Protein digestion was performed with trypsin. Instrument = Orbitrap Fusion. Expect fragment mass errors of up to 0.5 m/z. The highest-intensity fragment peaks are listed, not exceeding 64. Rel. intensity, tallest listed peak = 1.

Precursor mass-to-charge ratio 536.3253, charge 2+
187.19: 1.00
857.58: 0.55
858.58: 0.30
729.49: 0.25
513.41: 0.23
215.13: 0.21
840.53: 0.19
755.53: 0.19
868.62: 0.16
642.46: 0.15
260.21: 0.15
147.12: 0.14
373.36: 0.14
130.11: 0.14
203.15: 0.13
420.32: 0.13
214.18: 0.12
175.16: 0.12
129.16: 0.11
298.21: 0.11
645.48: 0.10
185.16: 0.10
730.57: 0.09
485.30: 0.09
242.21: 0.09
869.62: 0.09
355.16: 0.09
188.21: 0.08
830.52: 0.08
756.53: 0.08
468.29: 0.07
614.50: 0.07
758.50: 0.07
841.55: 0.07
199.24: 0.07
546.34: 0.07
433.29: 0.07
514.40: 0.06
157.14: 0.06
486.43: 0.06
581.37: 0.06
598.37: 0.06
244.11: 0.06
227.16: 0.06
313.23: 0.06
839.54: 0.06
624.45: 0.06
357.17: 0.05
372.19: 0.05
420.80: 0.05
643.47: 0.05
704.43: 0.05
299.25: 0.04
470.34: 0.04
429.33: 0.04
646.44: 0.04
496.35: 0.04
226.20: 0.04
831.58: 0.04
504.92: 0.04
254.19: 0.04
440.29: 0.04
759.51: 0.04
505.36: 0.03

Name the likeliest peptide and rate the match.
TLQDQIILK
Match confidence: high

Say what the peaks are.
147.12: y1 | 260.21: y2 | 373.36: y3 | 614.50: y5 | 729.49: y6 | 857.58: y7 | 429.33: y7^2 | 215.13: b2 | 129.16: y1-H2O | 130.11: y1-NH3 | 242.21: y2-H2O | 839.54: y7-H2O | 840.53: y7-NH3 | 440.29: b4-H2O | 187.19: a2 | 730.57: y6 M+1 | 841.55: y7-NH3 M+1 | 858.58: y7 M+1

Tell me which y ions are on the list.
y1, y2, y3, y5, y6 and y7.